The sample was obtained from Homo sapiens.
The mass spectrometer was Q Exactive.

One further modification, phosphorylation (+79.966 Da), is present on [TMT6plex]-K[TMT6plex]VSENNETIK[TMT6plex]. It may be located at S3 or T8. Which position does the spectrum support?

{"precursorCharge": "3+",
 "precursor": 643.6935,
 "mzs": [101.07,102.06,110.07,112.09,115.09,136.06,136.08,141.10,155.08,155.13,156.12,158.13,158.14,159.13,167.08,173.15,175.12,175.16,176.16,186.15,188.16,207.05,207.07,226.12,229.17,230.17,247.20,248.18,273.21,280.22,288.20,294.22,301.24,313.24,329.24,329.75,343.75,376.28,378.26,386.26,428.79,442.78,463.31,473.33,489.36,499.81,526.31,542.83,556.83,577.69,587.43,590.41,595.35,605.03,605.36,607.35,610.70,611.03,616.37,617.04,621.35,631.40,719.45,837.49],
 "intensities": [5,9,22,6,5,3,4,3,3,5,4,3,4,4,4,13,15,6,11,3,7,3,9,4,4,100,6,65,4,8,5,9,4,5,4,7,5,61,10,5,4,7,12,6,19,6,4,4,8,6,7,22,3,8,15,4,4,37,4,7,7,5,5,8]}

Result: site S3, [TMT6plex]-K[TMT6plex]VS[Phospho]ENNETIK[TMT6plex]. Ion(s) y3 at 590.41 and y4 at 719.45: match for S3, no match for T8.

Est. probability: 99%
Ions assigned: 376.28 is y1 | 489.36 is y2 | 590.41 is y3 | 719.45 is y4 | 587.43 is b1 | 294.22 is b1 2+ | 343.75 is b2 2+ | 378.26 is b3-H3PO4 2+ | 442.78 is b4-H3PO4 2+ | 499.81 is b5-H3PO4 2+ | 556.83 is b6-H3PO4 2+ | 621.35 is b7-H3PO4 2+ | 611.03 is p-H3PO4 3+ | 102.06 is imm E | 230.17 is whole tag